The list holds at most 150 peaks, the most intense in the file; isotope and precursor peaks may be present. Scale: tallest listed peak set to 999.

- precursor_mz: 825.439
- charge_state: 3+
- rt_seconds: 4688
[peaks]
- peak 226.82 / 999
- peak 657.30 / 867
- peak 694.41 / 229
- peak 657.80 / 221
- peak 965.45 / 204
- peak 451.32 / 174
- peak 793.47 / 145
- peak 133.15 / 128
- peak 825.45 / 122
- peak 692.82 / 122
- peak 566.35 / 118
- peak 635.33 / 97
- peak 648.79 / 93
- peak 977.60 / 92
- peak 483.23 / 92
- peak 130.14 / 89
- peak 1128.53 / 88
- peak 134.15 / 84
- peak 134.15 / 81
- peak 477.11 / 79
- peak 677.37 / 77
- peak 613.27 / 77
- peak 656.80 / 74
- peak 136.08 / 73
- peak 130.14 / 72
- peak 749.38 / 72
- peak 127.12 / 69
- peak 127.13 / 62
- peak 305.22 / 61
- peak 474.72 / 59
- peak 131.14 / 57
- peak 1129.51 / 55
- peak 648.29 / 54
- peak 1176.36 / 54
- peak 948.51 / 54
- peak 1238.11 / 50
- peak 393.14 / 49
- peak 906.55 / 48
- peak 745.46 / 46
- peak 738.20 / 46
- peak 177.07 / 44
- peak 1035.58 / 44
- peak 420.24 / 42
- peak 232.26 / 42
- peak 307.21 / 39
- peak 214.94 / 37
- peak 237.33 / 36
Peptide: (tmtpro)-SGDANTDYNAAIALVQDK(tmtpro) [0.99]
Modified residues: a TMTpro tag on the N-terminus and a TMTpro tag on K18
Elemental formula: C94[13C]14H174N24[15N]4O37
Calculated mass: 2473.2946 Da
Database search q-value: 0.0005
Precursor neutral mass: 2473.295 Da
Order taken from the database: S1-A4, T6-D7, Y8-I12
Peak identities: {"127.12": "reporter", "127.13": "reporter", "130.14": "reporter", "130.14": "reporter", "131.14": "reporter", "133.15": "reporter", "134.15": "reporter", "134.15": "reporter", "136.08": "immonium Y", "305.22": "intact tag", "393.14": "DYN internal", "451.32": "y_1", "566.35": "y_2", "635.33": "b_4", "677.37": "y_3-NH3", "694.41": "y_3", "749.38": "b_5", "793.47": "y_4", "906.55": "y_5", "965.45": "b_7", "977.60": "y_6"}

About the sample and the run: Enzymatic digestion was performed using trypsin. For these measurements the instrument was Orbitrap Fusion Lumos.